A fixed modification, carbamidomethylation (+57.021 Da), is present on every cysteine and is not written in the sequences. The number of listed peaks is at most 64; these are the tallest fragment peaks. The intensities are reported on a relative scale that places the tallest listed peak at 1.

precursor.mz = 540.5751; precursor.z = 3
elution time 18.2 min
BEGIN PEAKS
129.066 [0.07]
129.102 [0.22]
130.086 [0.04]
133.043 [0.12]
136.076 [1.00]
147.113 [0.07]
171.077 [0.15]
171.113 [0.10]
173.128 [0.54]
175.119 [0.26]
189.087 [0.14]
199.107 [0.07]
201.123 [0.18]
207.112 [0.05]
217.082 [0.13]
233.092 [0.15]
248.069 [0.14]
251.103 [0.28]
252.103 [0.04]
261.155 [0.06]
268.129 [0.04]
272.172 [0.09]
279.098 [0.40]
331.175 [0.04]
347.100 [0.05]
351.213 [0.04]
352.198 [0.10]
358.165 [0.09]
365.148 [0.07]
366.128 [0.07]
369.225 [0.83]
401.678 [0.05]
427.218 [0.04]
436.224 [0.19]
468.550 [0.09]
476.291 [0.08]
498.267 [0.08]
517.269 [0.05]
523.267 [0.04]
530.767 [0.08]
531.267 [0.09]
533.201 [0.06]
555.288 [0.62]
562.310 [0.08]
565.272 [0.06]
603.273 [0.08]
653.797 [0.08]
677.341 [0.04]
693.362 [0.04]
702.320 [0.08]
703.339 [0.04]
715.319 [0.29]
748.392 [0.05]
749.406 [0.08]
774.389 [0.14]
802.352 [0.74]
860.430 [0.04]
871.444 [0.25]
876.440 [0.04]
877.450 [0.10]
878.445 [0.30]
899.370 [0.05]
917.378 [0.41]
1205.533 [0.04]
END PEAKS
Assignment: TDPTSSCPPDGRW[+15.9949]K
Chance of being right: 40%
Next best: another sequence or form (confidence 60%)
Identified fragments: {"871.44": "y7", "129.10": "y1-H2O", "436.22": "y7(2+)", "189.09": "a2", "774.39": "y6", "217.08": "b2", "133.04": "C(cam) immonium", "468.55": "y12(3+)", "562.31": "y4", "603.27": "y10(2+)", "653.80": "y11(2+)", "702.32": "y12(2+)", "147.11": "y1", "677.34": "y5", "130.09": "y1-NH3", "331.18": "y2-H2O", "427.22": "y7-H2O(2+)", "1205.53": "y10"}

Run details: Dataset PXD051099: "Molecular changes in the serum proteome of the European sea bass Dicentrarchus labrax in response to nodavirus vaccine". The sample comes from Dicentrarchus labrax. The sample: material: blood serum. Protease used: trypsin. MS/MS acquired on Orbitrap Exploris 480.